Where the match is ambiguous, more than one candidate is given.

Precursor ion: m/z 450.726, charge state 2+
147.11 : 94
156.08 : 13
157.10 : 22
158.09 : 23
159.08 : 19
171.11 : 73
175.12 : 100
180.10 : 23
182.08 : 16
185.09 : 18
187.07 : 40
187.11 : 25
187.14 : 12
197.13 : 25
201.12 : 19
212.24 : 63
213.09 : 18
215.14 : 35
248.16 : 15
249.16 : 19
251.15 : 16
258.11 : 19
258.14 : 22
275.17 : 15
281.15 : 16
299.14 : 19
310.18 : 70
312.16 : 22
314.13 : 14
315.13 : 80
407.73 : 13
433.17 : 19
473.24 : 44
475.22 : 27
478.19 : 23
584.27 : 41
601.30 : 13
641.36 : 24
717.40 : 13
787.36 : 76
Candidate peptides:
1. LGEQYYK (near certain)
Modifications: none
Calculated monoisotopic mass: 899.4389 Da
Intensity explained: 41%
Bonds covered: 6 of 6
Organism: Homo sapiens
Residues whose order the peaks leave open: none
Fragment matches:
147.11 : 94 y1
156.08 : 13 n/a
157.10 : 22 n/a
158.09 : 23 n/a
159.08 : 19 n/a
171.11 : 73 b2
175.12 : 100 n/a
180.10 : 23 n/a
182.08 : 16 n/a
185.09 : 18 n/a
187.07 : 40 n/a
187.11 : 25 n/a
187.14 : 12 n/a
197.13 : 25 n/a
201.12 : 19 n/a
212.24 : 63 n/a
213.09 : 18 n/a
215.14 : 35 n/a
248.16 : 15 n/a
249.16 : 19 n/a
251.15 : 16 n/a
258.11 : 19 n/a
258.14 : 22 n/a
275.17 : 15 n/a
281.15 : 16 n/a
299.14 : 19 n/a
310.18 : 70 y2
312.16 : 22 n/a
314.13 : 14 n/a
315.13 : 80 internal GEQ
407.73 : 13 n/a
433.17 : 19 n/a
473.24 : 44 y3
475.22 : 27 n/a
478.19 : 23 internal GEQY
584.27 : 41 y4-NH3
601.30 : 13 y4
641.36 : 24 n/a
717.40 : 13 n/a
787.36 : 76 y6

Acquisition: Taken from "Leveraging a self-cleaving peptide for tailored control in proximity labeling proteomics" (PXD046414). The material is from Homo sapiens. Recorded for this sample: material: cells; extract: streptavidin pull-down of biotinylated proteins. The proteins underwent trypsin digestion. Instrument: Q Exactive HF. The software merged each recognised isotope cluster into one peak at charge 1.